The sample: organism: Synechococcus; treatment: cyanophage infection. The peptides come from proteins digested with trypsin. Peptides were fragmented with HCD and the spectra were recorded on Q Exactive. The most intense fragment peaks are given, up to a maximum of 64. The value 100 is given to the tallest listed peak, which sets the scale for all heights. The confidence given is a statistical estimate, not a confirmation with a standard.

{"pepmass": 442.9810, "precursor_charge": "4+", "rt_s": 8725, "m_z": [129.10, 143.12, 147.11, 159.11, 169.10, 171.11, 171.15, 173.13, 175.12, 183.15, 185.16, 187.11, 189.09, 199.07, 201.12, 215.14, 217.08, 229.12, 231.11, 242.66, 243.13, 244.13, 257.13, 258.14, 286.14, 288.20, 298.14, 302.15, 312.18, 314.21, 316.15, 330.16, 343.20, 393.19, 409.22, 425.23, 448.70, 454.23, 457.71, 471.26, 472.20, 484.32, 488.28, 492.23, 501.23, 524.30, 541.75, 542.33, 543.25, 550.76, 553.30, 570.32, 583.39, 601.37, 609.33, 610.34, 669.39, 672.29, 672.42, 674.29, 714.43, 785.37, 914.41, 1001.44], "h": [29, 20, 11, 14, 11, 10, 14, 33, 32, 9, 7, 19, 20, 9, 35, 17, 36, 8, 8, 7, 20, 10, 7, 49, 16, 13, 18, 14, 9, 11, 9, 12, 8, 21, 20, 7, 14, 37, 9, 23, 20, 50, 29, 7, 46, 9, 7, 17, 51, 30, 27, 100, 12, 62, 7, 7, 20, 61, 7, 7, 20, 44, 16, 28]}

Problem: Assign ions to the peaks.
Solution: 175.12 y1, 472.20 y3, 543.25 y4, 672.29 y5, 785.37 y6, 393.19 y6^2+, 914.41 y7, 457.71 y7^2+, 1001.44 y8, 501.23 y8^2+, 550.76 y9^2+, 244.13 b2, 471.26 b4, 570.32 b5, 669.39 b6, 448.70 y7-18^2+, 492.23 y8-18^2+, 541.75 y9-18^2+, 454.23 b4-17, 553.30 b5-17, 542.33 a5, 159.11 int VS-28, 169.10 int VS-18, 187.11 int VS, 189.09 int SE-28, 199.07 int SE-18, 201.12 int DL-28, 215.14 int EL-28, 217.08 int SE, 229.12 int DL, 243.13 int EL, 298.14 int VSE-18, 316.15 int VSE, 330.16 int SEL

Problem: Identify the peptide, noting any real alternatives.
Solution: KDLNVVVSELEAC[Carbamidomethyl]HR, probability 99%

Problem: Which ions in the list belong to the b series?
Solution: b2, b4, b5 and b6.

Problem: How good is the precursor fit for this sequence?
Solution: From the calculated m/z, 442.9807, an error of +0.6 ppm follows.

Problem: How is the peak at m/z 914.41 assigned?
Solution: The peak at m/z 914.41 comes from y7, that is, the last 7 residues (ELEACHR), charge 1+.